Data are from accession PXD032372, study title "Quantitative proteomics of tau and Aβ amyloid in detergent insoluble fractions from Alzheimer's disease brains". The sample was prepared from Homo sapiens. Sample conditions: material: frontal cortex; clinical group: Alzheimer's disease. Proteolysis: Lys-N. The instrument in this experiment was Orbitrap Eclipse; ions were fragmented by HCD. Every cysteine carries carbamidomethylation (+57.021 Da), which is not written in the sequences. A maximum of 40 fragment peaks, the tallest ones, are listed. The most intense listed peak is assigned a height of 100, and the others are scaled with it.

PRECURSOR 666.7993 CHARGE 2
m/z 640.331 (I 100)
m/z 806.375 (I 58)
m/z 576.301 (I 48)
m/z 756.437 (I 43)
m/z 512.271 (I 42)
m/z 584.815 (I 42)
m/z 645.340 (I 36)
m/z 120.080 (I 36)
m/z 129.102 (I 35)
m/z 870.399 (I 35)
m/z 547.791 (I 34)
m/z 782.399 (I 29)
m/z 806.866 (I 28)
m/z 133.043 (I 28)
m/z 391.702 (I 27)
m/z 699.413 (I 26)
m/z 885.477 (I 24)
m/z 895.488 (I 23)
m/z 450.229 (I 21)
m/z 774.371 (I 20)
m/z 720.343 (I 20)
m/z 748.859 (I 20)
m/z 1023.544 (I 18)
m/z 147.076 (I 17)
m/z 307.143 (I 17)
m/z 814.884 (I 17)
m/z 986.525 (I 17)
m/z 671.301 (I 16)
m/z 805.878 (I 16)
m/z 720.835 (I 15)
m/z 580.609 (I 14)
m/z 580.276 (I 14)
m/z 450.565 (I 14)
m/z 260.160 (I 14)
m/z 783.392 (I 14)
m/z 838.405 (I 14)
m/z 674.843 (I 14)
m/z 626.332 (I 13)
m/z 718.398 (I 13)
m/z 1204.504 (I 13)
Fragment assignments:
- 120.080: F immonium
- 129.102: y1-H2O
- 133.043: C(cam) immonium
- 307.143: y2
- 1204.504: y9
Likeliest peptide: KSCFLCMVCK
Conf.: low, 60%
Neutral mass: 1331.584 Da
Probably mixed in: M[+15.9949]REIVHIQAGQCGNQIGA (3+, m/z 666.66): y2 147.076, y3 260.160, b5 645.340, b6 782.399, b8 1023.544